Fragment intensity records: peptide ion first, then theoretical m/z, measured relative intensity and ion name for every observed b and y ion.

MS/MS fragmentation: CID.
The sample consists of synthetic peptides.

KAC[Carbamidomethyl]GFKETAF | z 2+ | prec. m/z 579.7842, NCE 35
166.086 42 "y1"
200.139 80 "b2"
237.123 101 "y2"
298.158 6 "y5++"
338.171 65 "y3"
360.170 237 "b3"
400.203 12 "y7++"
411.202 192 "b7++"
417.191 271 "b4"
461.726 218 "b8++"
467.214 83 "y4"
480.218 74 "y8++"
497.245 999 "b9++"
564.260 813 "b5"
595.309 123 "y5"
692.355 297 "b6"
742.377 62 "y6"
799.398 196 "y7"
821.397 200 "b7"
922.445 153 "b8"
959.429 362 "y8"
993.482 83 "b9"
1030.466 621 "y9"

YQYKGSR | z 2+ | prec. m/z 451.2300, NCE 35
175.119 56 "y1"
224.137 1 "y4++"
262.151 28 "y2"
292.129 362 "b2"
292.147 362 "b4++"
305.669 24 "y5++"
319.172 199 "y3"
364.174 7 "b6++"
369.698 70 "y6++"
447.267 96 "y4"
455.193 18 "b3"
583.287 14 "b4"
610.331 999 "y5"
640.309 17 "b5"
727.341 49 "b6"
738.389 34 "y6"

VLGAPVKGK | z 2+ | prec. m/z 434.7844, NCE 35
147.113 16 "y1"
204.134 15 "y2"
213.160 281 "b2"
216.152 3 "y4++"
264.679 35 "y5++"
270.181 98 "b3"
300.197 2 "y6++"
328.708 114 "y7++"
332.229 13 "y3"
333.221 4 "b7++"
341.218 174 "b4"
385.250 229 "y8++"
431.298 1 "y4"
438.271 1 "b5"
528.350 480 "y5"
537.340 9 "b6"
599.388 39 "y6"
656.409 999 "y7"
665.434 13 "b7"
722.456 42 "b8"
769.493 33 "y8"

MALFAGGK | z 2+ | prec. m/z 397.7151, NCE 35
147.113 3 "y1"
203.085 352 "b2"
204.134 30 "y2"
261.156 33 "y3"
296.676 29 "y6++"
316.169 131 "b3"
332.193 84 "y4"
332.195 84 "y7++"
463.237 29 "b4"
479.261 281 "y5"
534.274 18 "b5"
592.345 999 "y6"
648.317 3 "b7"
663.382 460 "y7"

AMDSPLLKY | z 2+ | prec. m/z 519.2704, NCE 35
182.081 190 "y1"
203.085 237 "b2"
310.176 440 "y2"
317.202 6 "y5++"
318.112 129 "b3"
405.144 144 "b4"
418.232 22 "y7++"
423.260 97 "y3"
428.733 107 "b8++"
483.752 121 "y8++"
502.197 34 "b5"
536.344 18 "y4"
615.281 76 "b6"
633.397 249 "y5"
720.429 250 "y6"
728.365 464 "b7"
835.456 999 "y7"
856.460 440 "b8"
966.496 13 "y8"

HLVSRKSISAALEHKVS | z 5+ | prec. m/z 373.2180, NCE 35
106.050 11 "y1"
126.079 1 "b2++"
157.429 46 "y4+++"
167.110 3 "y3++"
198.455 5 "b5+++"
200.443 4 "y5+++"
205.118 51 "y2"
219.129 7 "b4++"
235.640 215 "y4++"
238.138 1 "y6+++"
241.154 13 "b6+++"
251.150 197 "b2"
261.817 21 "y7+++"
285.496 40 "y8+++"
297.180 31 "b5++"
300.161 23 "y5++"
307.859 224 "b8+++"
314.507 157 "y9+++"
333.213 153 "y3"
336.870 88 "b9+++"
350.219 59 "b3"
352.201 111 "y10+++"
356.703 120 "y6++"
360.549 151 "b10+++"
361.227 314 "b6++"
381.212 24 "y11+++"
384.228 162 "b11+++"
392.222 540 "y7++"
404.743 168 "b7++"
421.923 192 "b12+++"
423.910 38 "y12+++"
427.740 617 "y8++"
437.251 42 "b4"
461.285 239 "b8++"
464.937 47 "b13+++"
470.272 305 "y4"
471.256 999 "y9++"
504.801 144 "b9++"
504.955 144 "y14+++"
510.623 61 "b14+++"
537.977 12 "y15+++"
540.320 236 "b10++"
553.321 303 "b15+++"
571.314 10 "y11++"
575.672 292 "y16+++"
575.838 292 "b11++"
586.344 5 "b16+++"
593.352 9 "b5"
599.315 79 "y5"
632.380 87 "b12++"
635.362 5 "y12++"
696.902 30 "b13++"
712.399 45 "y6"
713.412 26 "y13++"
765.431 22 "b14++"
783.436 21 "y7"
829.478 8 "b15++"

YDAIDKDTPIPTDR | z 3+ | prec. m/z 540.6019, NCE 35
175.119 8 "y1"
244.627 171 "y4++"
279.098 87 "b2"
290.146 4 "y2"
301.169 1 "y5++"
350.135 166 "b3"
391.194 29 "y3"
400.219 14 "y7++"
411.187 3 "b7++"
461.711 52 "b8++"
463.219 35 "b4"
488.246 999 "y4"
510.238 145 "b9++"
521.780 18 "y9++"
566.780 301 "b10++"
578.246 19 "b5"
579.293 64 "y10++"
601.330 26 "y5"
615.306 7 "b11++"
635.836 84 "y11++"
665.830 1 "b12++"
671.354 331 "y12++"
698.383 64 "y6"
706.341 10 "b6"
723.343 8 "b13++"
728.868 40 "y13++"
799.431 3 "y7"
821.368 11 "b7"
914.458 1 "y8"
922.415 87 "b8"
1019.468 12 "b9"
1042.553 1 "y9"
1132.552 61 "b10"
1341.701 1 "y12"

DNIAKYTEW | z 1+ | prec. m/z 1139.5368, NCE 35
343.161 89 "b3"
414.198 240 "b4"
435.187 6 "y3"
542.293 55 "b5"
598.251 29 "y4"
705.357 578 "b6"
726.346 246 "y5"
797.383 189 "y6"
806.404 267 "b7"
910.467 60 "y7"
935.447 999 "b8"
1024.510 373 "y8"

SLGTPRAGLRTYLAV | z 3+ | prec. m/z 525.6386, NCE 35
189.123 26 "y2"
201.123 114 "b2"
258.145 5 "b3"
302.207 4 "y3"
342.195 1 "b7++"
359.193 23 "b4"
361.713 1 "y6++"
418.255 2 "y7++"
427.248 2 "b9++"
446.766 1 "y8++"
465.271 1 "y4"
482.285 3 "y9++"
505.299 9 "b10++"
555.823 2 "b11++"
560.335 1 "y10++"
566.318 1 "y5"
608.862 86 "y11++"
612.346 1 "b6"
637.354 16 "b12++"
659.385 41 "y12++"
683.383 1 "b7"
687.896 999 "y13++"
693.896 168 "b13++"
722.420 3 "y6"
729.415 710 "b14++"
740.405 1 "b8"
744.438 10 "y14++"
835.504 1 "y7"
853.489 1 "b9"
892.525 1 "y8"

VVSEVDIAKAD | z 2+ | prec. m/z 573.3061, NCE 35
199.144 239 "b2"
205.082 258 "y2"
259.153 6 "y5++"
286.176 34 "b3"
333.177 422 "y3"
404.214 298 "y4"
415.219 159 "b4"
471.269 208 "b9++"
474.238 189 "y9++"
506.787 674 "b10++"
514.287 310 "b5"
517.298 236 "y5"
523.772 45 "y10++"
629.314 110 "b6"
632.325 475 "y6"
731.393 276 "y7"
742.398 226 "b7"
813.435 447 "b8"
860.436 66 "y8"
941.530 398 "b9"
947.468 999 "y9"
1012.567 152 "b10"
1046.536 14 "y10"

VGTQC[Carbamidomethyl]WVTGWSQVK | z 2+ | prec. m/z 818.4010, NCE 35
246.181 32 "y2"
258.145 10 "b3"
374.240 49 "y3"
386.203 46 "b4"
403.214 10 "y7++"
452.748 2 "y8++"
461.272 634 "y4"
546.234 77 "b5"
625.803 21 "y10++"
647.351 191 "y5"
689.832 113 "y11++"
704.373 667 "y6"
732.313 154 "b6"
740.356 125 "y12++"
768.867 48 "y13++"
805.420 999 "y7"
831.382 81 "b7"
904.489 525 "y8"
932.429 80 "b8"
989.451 44 "b9"
1090.568 460 "y9"
1175.530 259 "b10"
1250.599 419 "y10"
1262.562 54 "b11"
1378.657 27 "y11"
1390.621 72 "b12"
1479.705 2 "y12"
1489.689 152 "b13"